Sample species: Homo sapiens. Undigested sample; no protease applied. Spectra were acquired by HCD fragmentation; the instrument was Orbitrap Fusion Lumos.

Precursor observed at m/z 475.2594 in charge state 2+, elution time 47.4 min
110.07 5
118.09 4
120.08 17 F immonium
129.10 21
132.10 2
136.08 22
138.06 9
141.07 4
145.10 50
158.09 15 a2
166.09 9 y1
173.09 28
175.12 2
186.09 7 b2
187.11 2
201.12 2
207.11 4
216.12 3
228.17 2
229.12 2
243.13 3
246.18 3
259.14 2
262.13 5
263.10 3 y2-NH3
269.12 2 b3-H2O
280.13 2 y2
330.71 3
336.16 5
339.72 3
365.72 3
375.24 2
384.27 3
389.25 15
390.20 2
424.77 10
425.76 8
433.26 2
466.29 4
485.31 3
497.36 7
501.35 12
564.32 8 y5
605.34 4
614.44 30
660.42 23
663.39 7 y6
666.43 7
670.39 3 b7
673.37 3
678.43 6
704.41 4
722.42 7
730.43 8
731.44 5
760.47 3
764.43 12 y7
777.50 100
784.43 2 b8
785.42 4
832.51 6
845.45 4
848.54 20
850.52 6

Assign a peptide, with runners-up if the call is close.
- NATVKGVNF, probability 0.99
Likely interfering peptide: TAYIRVKV (2+, m/z 475.30): y1 118.09, b2 173.09, y2 246.18, b3 336.16, y4 501.35, b5 605.34, y5 614.44, b6 704.41, y6 777.50, b7 832.51, y7 848.54